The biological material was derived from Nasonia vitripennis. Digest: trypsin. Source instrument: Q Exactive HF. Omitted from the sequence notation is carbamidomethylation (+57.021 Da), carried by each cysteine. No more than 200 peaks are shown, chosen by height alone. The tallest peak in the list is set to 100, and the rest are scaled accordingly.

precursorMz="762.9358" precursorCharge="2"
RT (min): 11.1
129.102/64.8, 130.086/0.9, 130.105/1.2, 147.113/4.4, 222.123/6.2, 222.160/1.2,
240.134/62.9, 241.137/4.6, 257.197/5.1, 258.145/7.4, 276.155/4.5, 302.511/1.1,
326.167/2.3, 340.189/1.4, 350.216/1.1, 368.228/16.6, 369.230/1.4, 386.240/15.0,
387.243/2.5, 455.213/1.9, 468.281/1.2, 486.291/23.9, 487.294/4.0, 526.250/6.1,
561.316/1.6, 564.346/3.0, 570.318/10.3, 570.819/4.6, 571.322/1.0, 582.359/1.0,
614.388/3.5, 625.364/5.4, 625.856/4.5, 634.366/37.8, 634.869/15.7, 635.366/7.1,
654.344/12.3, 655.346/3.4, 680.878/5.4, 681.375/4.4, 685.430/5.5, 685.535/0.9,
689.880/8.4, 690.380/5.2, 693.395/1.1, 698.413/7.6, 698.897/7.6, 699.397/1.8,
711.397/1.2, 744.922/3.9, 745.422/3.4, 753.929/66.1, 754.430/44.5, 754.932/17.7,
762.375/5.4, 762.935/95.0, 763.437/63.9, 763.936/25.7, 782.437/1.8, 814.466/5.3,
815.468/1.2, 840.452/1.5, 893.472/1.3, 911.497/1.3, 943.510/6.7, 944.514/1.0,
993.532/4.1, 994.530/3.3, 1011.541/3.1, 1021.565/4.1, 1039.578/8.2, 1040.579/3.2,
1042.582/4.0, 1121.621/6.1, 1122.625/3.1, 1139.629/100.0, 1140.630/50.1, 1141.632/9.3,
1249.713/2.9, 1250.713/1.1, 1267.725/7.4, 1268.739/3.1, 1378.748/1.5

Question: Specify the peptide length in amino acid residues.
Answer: Residue count: 13.

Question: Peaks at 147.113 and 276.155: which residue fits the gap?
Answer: Taking the difference yields 129.042, in agreement with glutamate (E), residue mass 129.043.

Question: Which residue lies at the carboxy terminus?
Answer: Lysine, symbol K.

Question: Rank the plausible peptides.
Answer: EKKPVEEAKPLEK
Confidence: 99%

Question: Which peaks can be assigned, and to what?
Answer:
147.11	y1 +K
276.16	y2 +E
486.29	y4 +PL
614.39	y5 +K
685.43	y6 +A
814.47	y7 +E
943.51	y8 +E
1042.58	y9 +V
1139.63	y10 +P
570.32	y10++
1267.73	y11 +K
634.37	y11++
698.41	y12++ +K
258.15	b2 +EK
386.24	b3 +K
582.36	b5 +PV
711.40	b6 +E
840.45	b7 +E
1039.58	b9 +AK
1249.71	b11 +PL
625.36	b11++
1378.75	b12 +E
689.88	b12++
129.10	y1-H2O
130.09	y1-NH3
468.28	y4-H2O
1121.62	y10-H2O
561.32	y10-H2O++
625.86	y11-NH3++
240.13	b2-H2O
368.23	b3-H2O
564.35	b5-H2O
693.40	b6-H2O
893.47	b8-H2O
1021.57	b9-H2O
680.88	b12-H2O++
753.93	precursor-H2O++
762.94	precursor++
257.20	int KK
340.19	int PLE
455.21	int PVEE
526.25	int PVEEA
654.34	int PVEEAK
130.11	y1-H2O isotope
241.14	b2-H2O isotope
369.23	b3-H2O isotope
387.24	b3 isotope
487.29	y4 isotope
570.82	y10++ isotope
571.32	y10++ 2nd isotope
634.87	y11++ isotope
635.37	y11++ 2nd isotope
655.35	int PVEEAK isotope
681.38	b12-H2O++ isotope
690.38	b12++ isotope
754.43	precursor-H2O++ isotope
754.93	precursor-H2O++ 2nd isotope
763.44	precursor++ isotope
763.94	precursor++ 2nd isotope
815.47	y7 isotope
944.51	y8 isotope
1040.58	b9 isotope
1122.63	y10-H2O isotope
1140.63	y10 isotope
1141.63	y10 2nd isotope
1250.71	b11 isotope
1268.74	y11 isotope